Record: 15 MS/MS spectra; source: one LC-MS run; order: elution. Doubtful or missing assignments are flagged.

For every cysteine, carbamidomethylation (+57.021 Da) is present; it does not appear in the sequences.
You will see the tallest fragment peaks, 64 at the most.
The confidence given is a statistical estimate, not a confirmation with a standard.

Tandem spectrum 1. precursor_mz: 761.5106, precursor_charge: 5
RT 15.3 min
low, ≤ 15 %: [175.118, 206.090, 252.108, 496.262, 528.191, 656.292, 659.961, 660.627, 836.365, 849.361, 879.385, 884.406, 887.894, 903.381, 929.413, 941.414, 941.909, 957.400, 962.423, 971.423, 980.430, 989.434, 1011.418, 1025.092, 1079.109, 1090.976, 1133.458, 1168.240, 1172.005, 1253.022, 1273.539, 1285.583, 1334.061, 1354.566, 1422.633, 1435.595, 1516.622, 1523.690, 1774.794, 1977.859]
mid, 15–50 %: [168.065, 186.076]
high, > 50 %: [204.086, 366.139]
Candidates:
1) N(HexNAc6Hex5)HTHGACLVECPSHR | 0.90
Formula: C149H239N33O78S2; Bond coverage: 7 of 14; Measured neutral mass: 3802.517 Da; Order taken from the database: N1-H2, G5-L8, V9-E10, P12-H14
Interpreted peaks: 175.12 [y1]; 496.26 [y4]; 656.29 [y5]; 884.41 [y7]; 1285.58 [y11]; 1422.63 [y12]; 1523.69 [y13]; 252.11 [b2]; 168.07 [ox HexNAc-2H2O]; 186.08 [ox HexNAc-H2O]; 204.09 [ox HexNAc]; 366.14 [ox HexHexNAc]; 528.19 [ox Hex2HexNAc]; 659.96 [Y1^3+]; 887.89 [Y0^2+]; 989.43 [Y1^2+]; 1090.98 [Y2^2+]; 1172.01 [Y3^2+]; 1253.02 [Y4^2+]; 1334.06 [Y5^2+]; 1774.79 [Y0]; 1977.86 [Y1]

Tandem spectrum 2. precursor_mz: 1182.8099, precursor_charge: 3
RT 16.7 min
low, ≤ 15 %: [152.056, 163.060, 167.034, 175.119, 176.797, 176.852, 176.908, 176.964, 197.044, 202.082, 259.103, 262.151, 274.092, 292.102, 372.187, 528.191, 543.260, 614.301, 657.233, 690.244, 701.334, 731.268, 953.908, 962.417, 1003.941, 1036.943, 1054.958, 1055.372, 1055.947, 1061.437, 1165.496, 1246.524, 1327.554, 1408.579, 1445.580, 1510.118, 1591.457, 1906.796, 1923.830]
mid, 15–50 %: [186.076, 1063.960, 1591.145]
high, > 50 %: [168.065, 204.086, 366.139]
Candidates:
1) NSGLYTCQANNSASGHSR carrying about 1623 Da of N-glycan of unsettled composition | 0.90
Measured neutral mass: 3545.408 Da
Interpreted peaks: 175.12 [y1]; 262.15 [y2]; 543.26 [y5]; 614.30 [y6]; 701.33 [y7]; 202.08 [b2]; 259.10 [b3]; 372.19 [b4]; 168.07 [ox HexNAc-2H2O]; 186.08 [ox HexNAc-H2O]; 204.09 [ox HexNAc]; 366.14 [ox HexHexNAc]; 528.19 [ox Hex2HexNAc]; 962.42 [Y0^2+]; 1063.96 [Y1^2+]; 1165.50 [Y2^2+]; 1246.52 [Y3^2+]; 1327.55 [Y4^2+]; 1408.58 [Y5^2+]; 1923.83 [Y0]

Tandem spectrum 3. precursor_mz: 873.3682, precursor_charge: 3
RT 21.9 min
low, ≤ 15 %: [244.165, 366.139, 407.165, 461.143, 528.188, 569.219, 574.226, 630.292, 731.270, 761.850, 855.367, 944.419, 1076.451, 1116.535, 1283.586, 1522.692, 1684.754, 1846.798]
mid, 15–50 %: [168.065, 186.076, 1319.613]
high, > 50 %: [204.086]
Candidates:
1) N(HexNAc5Hex3)ECGILADPK | 0.90
Formula: C104H172N18O57S; Bond coverage: 3 of 9; Measured neutral mass: 2617.083 Da; Order taken from the database: N1-G4, L6-D8, P9-K10
Interpreted peaks: 244.17 [y2]; 461.14 [b4]; 574.23 [b5]; 855.37 [b8-H2O]; 168.07 [ox HexNAc-2H2O]; 186.08 [ox HexNAc-H2O]; 204.09 [ox HexNAc]; 366.14 [ox HexHexNAc]; 528.19 [ox Hex2HexNAc]; 761.85 [Y2^2+]; 1116.54 [Y0]; 1319.61 [Y1]; 1522.69 [Y2]; 1684.75 [Y3]; 1846.80 [Y4]

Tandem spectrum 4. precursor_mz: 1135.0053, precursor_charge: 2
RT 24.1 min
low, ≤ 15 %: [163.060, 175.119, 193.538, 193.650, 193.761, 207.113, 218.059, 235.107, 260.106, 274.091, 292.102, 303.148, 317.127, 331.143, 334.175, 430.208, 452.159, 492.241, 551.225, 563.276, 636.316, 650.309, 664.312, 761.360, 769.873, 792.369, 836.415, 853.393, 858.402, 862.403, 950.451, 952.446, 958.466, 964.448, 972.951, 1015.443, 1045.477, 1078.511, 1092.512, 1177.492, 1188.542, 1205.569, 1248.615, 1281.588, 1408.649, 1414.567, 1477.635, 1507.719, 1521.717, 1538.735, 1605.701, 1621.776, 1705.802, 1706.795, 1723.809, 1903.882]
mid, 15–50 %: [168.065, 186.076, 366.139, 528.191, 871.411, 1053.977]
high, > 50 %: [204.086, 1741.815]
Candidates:
1) AYVCGIQNSVSANR carrying about 730 Da of N-glycan of unsettled composition | 0.90
Measured neutral mass: 2267.996 Da
Interpreted peaks: 175.12 [y1]; 1205.57 [y11]; 235.11 [b2]; 334.18 [b3]; 551.23 [b5]; 664.31 [b6]; 792.37 [b7]; 1092.51 [b10]; 430.21 [y4-NH3]; 858.40 [y8-NH3]; 1188.54 [y11-NH3]; 207.11 [a2]; 636.32 [a6]; 168.07 [ox HexNAc-2H2O]; 186.08 [ox HexNAc-H2O]; 204.09 [ox HexNAc]; 366.14 [ox HexHexNAc]; 528.19 [ox Hex2HexNAc]; 769.87 [Y0^2+]; 871.41 [Y1^2+]; 972.95 [Y2^2+]; 1053.98 [Y3^2+]; 1538.74 [Y0]; 1741.82 [Y1]; 218.06 [int(CG)]; 260.11 [int(VC)]; 317.13 [int(VCG)]; 331.14 [int(CGI)]

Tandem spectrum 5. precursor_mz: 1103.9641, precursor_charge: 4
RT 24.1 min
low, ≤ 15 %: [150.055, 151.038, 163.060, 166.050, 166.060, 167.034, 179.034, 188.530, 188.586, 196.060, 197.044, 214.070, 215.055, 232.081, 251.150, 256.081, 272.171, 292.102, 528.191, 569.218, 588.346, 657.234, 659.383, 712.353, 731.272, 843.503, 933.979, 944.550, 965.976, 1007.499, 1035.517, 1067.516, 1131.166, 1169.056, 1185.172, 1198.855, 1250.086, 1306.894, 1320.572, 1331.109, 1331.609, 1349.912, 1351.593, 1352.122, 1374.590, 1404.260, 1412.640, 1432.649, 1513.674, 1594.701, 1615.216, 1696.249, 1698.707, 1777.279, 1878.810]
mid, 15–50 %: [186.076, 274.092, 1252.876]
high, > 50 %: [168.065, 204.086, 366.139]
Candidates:
1) IHM(ox)DCSN(HexNAc6Hex6NeuAc1)LTALATSKPR | 0.90
Formula: C174H290N32O95S2; Bond coverage: 6 of 16; Measured neutral mass: 4411.827 Da; Order taken from the database: I1-H2, M3-L8, A10-L11, T13-K15, P16-R17
Interpreted peaks: 272.17 [y2]; 588.35 [y5]; 659.38 [y6]; 843.50 [y8]; 944.55 [y9]; 251.15 [b2]; 1513.67 [b14-H2O]; 168.07 [ox HexNAc-2H2O]; 186.08 [ox HexNAc-H2O]; 204.09 [ox HexNAc]; 274.09 [ox NeuAc-H2O]; 292.10 [ox NeuAc]; 366.14 [ox HexHexNAc]; 528.19 [ox Hex2HexNAc]; 657.23 [ox HexHexNAcNeuAc]; 965.98 [Y0^2+]; 1067.52 [Y1^2+]; 1169.06 [Y2^2+]; 1250.09 [Y3^2+]; 1331.11 [Y4^2+]; 1331.61 [Y4^2+ isotope]

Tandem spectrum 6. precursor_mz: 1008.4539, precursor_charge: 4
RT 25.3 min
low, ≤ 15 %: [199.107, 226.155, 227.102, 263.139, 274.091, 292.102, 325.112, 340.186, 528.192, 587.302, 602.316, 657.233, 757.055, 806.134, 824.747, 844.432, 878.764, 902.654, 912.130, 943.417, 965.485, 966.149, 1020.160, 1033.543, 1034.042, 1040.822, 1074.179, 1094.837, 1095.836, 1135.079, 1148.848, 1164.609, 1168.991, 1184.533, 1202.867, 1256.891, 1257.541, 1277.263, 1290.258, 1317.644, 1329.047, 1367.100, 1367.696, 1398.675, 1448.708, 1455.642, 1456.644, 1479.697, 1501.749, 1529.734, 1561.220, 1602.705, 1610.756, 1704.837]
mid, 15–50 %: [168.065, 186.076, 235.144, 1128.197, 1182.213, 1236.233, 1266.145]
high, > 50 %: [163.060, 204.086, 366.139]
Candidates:
1) VYPELPKPSISSNNSKPVEDK carrying about 1703 Da of N-glycan of unsettled composition | 0.90
Measured neutral mass: 4029.786 Da
Interpreted peaks: 587.30 [y5]; 1501.75 [y14]; 1033.54 [y19^2+]; 263.14 [b2]; 602.32 [b5]; 1034.04 [b19^2+]; 235.14 [a2]; 168.07 [ox HexNAc-2H2O]; 186.08 [ox HexNAc-H2O]; 204.09 [ox HexNAc]; 366.14 [ox HexHexNAc]; 528.19 [ox Hex2HexNAc]; 844.43 [Y1^3+]; 912.13 [Y2^3+]; 966.15 [Y3^3+]; 1020.16 [Y4^3+]; 1074.18 [Y5^3+]; 1164.61 [Y0^2+]; 1266.15 [Y1^2+]; 1367.70 [Y2^2+]; 1448.71 [Y3^2+]; 1529.73 [Y4^2+]; 1610.76 [Y5^2+]; 199.11 [int(PE-CO)]; 226.16 [int(PK)]; 227.10 [int(PE)]; 340.19 [int(PEL)]

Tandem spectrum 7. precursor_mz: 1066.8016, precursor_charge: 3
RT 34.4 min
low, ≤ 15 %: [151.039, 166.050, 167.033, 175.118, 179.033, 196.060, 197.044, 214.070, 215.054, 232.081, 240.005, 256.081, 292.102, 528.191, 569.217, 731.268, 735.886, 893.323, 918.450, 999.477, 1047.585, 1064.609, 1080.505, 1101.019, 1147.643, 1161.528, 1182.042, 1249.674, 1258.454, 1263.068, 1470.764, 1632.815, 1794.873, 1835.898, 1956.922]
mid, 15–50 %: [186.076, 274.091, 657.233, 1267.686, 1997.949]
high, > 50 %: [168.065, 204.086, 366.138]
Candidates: not identified
Measured neutral mass: 3197.383 Da

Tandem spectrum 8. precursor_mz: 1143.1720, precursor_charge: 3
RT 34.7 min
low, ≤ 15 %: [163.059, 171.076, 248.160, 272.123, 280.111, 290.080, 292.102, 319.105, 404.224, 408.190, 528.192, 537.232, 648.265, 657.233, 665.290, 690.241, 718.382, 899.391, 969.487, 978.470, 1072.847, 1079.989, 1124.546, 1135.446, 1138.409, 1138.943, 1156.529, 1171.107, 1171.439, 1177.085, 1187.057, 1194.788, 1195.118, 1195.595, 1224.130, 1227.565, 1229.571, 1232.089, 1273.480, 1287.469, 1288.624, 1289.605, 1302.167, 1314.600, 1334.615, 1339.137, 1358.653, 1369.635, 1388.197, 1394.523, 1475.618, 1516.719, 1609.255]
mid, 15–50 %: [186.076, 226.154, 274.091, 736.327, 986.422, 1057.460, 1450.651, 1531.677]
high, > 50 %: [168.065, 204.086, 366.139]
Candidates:
1) ITPNNNGTYACFVSNLATGR, glycosylated (about 1257 Da of glycan, composition uncertain) | 0.90
Measured neutral mass: 3426.494 Da
Interpreted peaks: 404.22 [y4]; 718.38 [y7]; 1124.55 [y10]; 1195.60 [y11]; 1358.65 [y12]; 1516.72 [y14]; 168.07 [ox HexNAc-2H2O]; 186.08 [ox HexNAc-H2O]; 204.09 [ox HexNAc]; 366.14 [ox HexHexNAc]; 528.19 [ox Hex2HexNAc]; 1187.06 [Y1^2+]; 1369.64 [Y3^2+]; 1450.65 [Y4^2+]; 1531.68 [Y5^2+]

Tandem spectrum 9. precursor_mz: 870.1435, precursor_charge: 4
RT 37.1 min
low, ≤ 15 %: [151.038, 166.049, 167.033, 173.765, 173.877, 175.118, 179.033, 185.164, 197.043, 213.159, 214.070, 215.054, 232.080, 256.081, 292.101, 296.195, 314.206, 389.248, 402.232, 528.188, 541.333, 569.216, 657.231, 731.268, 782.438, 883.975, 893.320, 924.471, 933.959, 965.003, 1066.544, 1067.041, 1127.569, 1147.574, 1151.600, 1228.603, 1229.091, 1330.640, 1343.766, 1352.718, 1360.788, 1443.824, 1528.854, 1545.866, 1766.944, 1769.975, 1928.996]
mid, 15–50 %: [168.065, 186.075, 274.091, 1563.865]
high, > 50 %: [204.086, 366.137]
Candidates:
1) VITVQVAN(HexNAc5Hex5NeuAc1)FTLR | 0.90
Formula: C143H237N23O75; Bond coverage: 5 of 11; Measured neutral mass: 3476.545 Da; Order taken from the database: V1-I2, V4-Q5, V6-F9, T10-L11
Interpreted peaks: 175.12 [y1]; 389.25 [y3]; 213.16 [b2]; 314.21 [b3]; 541.33 [b5]; 296.20 [b3-H2O]; 185.16 [a2]; 168.07 [ox HexNAc-2H2O]; 186.08 [ox HexNAc-H2O]; 204.09 [ox HexNAc]; 274.09 [ox NeuAc-H2O]; 292.10 [ox NeuAc]; 366.14 [ox HexHexNAc]; 528.19 [ox Hex2HexNAc]; 657.23 [ox HexHexNAcNeuAc]; 782.44 [Y1^2+]; 883.98 [Y2^2+]; 965.00 [Y3^2+]; 1360.79 [Y0]; 1563.87 [Y1]; 1766.94 [Y2]; 1929.00 [Y3]

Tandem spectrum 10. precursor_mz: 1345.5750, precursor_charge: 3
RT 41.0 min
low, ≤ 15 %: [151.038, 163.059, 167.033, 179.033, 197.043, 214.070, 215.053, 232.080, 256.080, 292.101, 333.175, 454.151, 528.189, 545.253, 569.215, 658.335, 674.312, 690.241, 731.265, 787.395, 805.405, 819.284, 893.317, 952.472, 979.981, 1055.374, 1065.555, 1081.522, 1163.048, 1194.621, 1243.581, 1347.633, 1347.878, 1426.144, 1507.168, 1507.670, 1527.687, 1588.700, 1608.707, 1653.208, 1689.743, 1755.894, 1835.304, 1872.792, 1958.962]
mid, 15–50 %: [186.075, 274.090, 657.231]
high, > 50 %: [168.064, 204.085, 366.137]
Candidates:
1) YLGN(HexNAc5Hex6NeuAc1)ATAIFFLPDEGK | 0.90
Formula: C170H264N24O87; Bond coverage: 6 of 15; Measured neutral mass: 4033.703 Da; Order taken from the database: Y1-A7, P12-D13, E14-K16
Interpreted peaks: 333.18 [y3]; 545.25 [y5]; 658.34 [y6]; 805.41 [y7]; 952.47 [y8]; 1065.56 [y9]; 674.31 [b7-NH3]; 787.40 [b8-NH3]; 1081.52 [b10-NH3]; 1194.62 [b11-NH3]; 168.06 [ox HexNAc-2H2O]; 186.08 [ox HexNAc-H2O]; 204.09 [ox HexNAc]; 274.09 [ox NeuAc-H2O]; 292.10 [ox NeuAc]; 366.14 [ox HexHexNAc]; 528.19 [ox Hex2HexNAc]; 657.23 [ox HexHexNAcNeuAc]; 979.98 [Y1^2+]; 1243.58 [Y4^2+]; 1755.89 [Y0]; 1958.96 [Y1]

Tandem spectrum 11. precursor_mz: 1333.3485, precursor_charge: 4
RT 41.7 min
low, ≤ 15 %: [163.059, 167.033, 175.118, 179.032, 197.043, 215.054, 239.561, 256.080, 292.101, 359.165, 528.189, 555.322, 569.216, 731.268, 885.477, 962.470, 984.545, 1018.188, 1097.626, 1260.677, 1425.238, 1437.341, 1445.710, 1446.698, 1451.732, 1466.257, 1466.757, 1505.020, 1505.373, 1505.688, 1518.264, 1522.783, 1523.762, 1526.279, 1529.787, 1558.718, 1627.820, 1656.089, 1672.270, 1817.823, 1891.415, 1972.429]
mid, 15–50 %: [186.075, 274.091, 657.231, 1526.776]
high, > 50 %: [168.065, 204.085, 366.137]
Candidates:
1) RSDSVILNVLYGPDAPTISPLN(HexNAc6Hex6NeuAc1)TSYR | 0.90
Formula: C221H357N41O109; Bond coverage: 7 of 25; Measured neutral mass: 5329.365 Da; Order taken from the database: R1-D3, S4-N8, G12-D14, A15-Y25
Interpreted peaks: 175.12 [y1]; 359.17 [b3]; 885.48 [b8]; 984.55 [b9]; 1097.63 [b10]; 1260.68 [b11]; 1529.79 [b14]; 168.07 [ox HexNAc-2H2O]; 186.08 [ox HexNAc-H2O]; 204.09 [ox HexNAc]; 274.09 [ox NeuAc-H2O]; 292.10 [ox NeuAc]; 366.14 [ox HexHexNAc]; 528.19 [ox Hex2HexNAc]; 657.23 [ox HexHexNAcNeuAc]; 1526.28 [Y1^2+]; 1627.82 [Y2^2+]; 1526.78 [Y1^2+ isotope]

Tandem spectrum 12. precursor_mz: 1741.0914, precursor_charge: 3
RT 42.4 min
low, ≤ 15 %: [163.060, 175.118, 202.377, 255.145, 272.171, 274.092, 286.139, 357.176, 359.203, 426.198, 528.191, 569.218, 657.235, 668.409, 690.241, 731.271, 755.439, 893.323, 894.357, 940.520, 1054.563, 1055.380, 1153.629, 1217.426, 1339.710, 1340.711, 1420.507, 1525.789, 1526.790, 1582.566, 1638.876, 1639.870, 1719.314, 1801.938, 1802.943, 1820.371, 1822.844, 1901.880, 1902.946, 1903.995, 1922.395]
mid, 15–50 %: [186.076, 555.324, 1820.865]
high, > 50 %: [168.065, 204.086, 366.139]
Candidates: unknown
Measured neutral mass: 5220.252 Da

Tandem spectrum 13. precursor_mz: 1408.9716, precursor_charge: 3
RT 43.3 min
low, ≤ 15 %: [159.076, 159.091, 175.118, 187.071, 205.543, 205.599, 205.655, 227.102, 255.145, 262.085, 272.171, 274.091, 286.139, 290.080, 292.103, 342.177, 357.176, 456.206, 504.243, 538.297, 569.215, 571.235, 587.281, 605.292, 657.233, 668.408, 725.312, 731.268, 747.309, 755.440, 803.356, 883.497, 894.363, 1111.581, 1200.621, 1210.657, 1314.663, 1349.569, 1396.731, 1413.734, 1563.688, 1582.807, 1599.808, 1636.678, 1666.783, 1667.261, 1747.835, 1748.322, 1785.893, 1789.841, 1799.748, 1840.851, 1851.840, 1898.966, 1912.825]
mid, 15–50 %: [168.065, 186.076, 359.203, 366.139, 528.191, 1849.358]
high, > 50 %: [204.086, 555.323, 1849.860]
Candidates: none found
Measured neutral mass: 4223.893 Da

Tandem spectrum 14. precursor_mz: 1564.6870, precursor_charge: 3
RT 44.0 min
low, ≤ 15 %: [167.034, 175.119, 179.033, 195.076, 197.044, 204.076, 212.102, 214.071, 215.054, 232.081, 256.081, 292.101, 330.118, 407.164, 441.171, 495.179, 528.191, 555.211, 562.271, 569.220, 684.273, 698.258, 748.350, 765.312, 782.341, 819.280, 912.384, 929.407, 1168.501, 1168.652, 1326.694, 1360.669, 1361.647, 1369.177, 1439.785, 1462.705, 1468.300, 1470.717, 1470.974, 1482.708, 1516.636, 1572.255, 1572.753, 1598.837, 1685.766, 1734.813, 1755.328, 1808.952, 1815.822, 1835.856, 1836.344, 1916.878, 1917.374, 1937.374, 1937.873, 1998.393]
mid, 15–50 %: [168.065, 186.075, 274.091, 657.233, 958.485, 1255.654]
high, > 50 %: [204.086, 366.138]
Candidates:
1) NPNNDQVFPN(HexNAc5Hex4NeuAc1)GTLAPSIPIWGGSWR | 0.90
Formula: C199H303N41O89; Bond coverage: 11 of 24; Measured neutral mass: 4691.039 Da; Order taken from the database: N1-P2, N3-D5, Q6-V7, P9-T12, P15-I17, P18-I19, G21-W24
Interpreted peaks: 175.12 [y1]; 562.27 [y5]; 748.35 [y6]; 958.49 [y8]; 1255.65 [y11]; 1326.69 [y12]; 1439.79 [y13]; 1808.95 [y17]; 212.10 [b2]; 555.21 [b5]; 782.34 [b7]; 929.41 [b8]; 1482.71 [b14]; 195.08 [b2-NH3]; 765.31 [b7-NH3]; 912.38 [b8-NH3]; 168.07 [ox HexNAc-2H2O]; 186.08 [ox HexNAc-H2O]; 204.09 [ox HexNAc]; 274.09 [ox NeuAc-H2O]; 292.10 [ox NeuAc]; 366.14 [ox HexHexNAc]; 528.19 [ox Hex2HexNAc]; 657.23 [ox HexHexNAcNeuAc]; 1369.18 [Y0^2+]; 1470.72 [Y1^2+]; 1572.26 [Y2^2+]; 441.17 [int(PNND)]; 1572.75 [Y2^2+ isotope]

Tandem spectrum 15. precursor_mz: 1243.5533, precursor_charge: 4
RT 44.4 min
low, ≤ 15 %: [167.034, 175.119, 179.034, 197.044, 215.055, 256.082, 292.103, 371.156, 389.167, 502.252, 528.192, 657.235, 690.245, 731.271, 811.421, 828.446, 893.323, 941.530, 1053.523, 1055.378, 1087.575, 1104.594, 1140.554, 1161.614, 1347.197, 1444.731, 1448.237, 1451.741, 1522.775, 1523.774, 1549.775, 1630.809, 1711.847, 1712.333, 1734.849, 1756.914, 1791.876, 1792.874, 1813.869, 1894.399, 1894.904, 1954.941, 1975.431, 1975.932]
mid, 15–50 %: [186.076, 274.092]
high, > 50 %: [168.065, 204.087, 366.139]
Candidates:
1) SDSVILNVLYGPDAPTISPLN(HexNAc5Hex6NeuAc1)TSYR | 0.90
Formula: C207H332N36O103; Bond coverage: 8 of 24; Measured neutral mass: 4970.184 Da; Order taken from the database: S1-V4, L6-V8, P12-A14, P15-Y24
Interpreted peaks: 175.12 [y1]; 389.17 [b4]; 502.25 [b5]; 828.45 [b8]; 941.53 [b9]; 1104.59 [b10]; 1161.61 [b11]; 1444.73 [b14]; 371.16 [b4-H2O]; 811.42 [b8-NH3]; 1087.58 [b10-NH3]; 1523.77 [b15-H2O]; 168.07 [ox HexNAc-2H2O]; 186.08 [ox HexNAc-H2O]; 204.09 [ox HexNAc]; 274.09 [ox NeuAc-H2O]; 292.10 [ox NeuAc]; 366.14 [ox HexHexNAc]; 528.19 [ox Hex2HexNAc]; 657.24 [ox HexHexNAcNeuAc]; 1448.24 [Y1^2+]; 1549.78 [Y2^2+]; 1630.81 [Y3^2+]

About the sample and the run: Proteolysis was carried out with trypsin. Fragmentation was done with HCD.